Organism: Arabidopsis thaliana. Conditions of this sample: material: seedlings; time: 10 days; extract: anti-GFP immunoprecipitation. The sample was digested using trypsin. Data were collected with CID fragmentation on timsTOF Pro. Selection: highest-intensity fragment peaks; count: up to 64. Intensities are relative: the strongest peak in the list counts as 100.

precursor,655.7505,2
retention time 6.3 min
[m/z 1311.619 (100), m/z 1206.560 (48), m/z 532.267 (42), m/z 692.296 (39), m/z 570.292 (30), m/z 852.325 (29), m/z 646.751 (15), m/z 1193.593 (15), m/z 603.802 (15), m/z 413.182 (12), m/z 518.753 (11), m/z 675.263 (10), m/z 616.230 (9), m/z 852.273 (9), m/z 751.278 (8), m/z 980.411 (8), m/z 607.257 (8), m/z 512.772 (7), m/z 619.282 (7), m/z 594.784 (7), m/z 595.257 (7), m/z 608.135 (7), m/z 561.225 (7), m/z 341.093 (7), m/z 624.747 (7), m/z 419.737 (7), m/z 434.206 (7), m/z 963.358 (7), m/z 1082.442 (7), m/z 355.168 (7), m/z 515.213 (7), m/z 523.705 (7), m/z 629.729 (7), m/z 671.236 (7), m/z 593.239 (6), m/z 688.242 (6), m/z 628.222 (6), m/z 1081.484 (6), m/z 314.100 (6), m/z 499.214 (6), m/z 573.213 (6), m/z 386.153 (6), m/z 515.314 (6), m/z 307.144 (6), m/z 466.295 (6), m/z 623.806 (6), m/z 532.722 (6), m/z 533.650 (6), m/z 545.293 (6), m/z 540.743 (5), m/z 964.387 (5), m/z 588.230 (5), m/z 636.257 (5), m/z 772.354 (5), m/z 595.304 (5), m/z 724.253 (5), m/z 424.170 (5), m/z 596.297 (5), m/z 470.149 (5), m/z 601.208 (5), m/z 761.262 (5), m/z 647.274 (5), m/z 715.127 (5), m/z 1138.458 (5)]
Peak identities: 307.14: y2; 692.30: y5; 852.33: y6; 1138.46: y9; 675.26: y5-NH3; 963.36: y7-NH3; 601.21: b5-H2O; 646.75: prec-H2O²⁺
Putative IDs:
1. [+57.0215]-DGTQC[+57.0215]C[+57.0215]PQC[+57.0215]K (prob. 25%)
2. D[+57.0215]GTQC[+57.0215]C[+57.0215]PQC[+57.0215]K (prob. 10%)
Localization is not certain.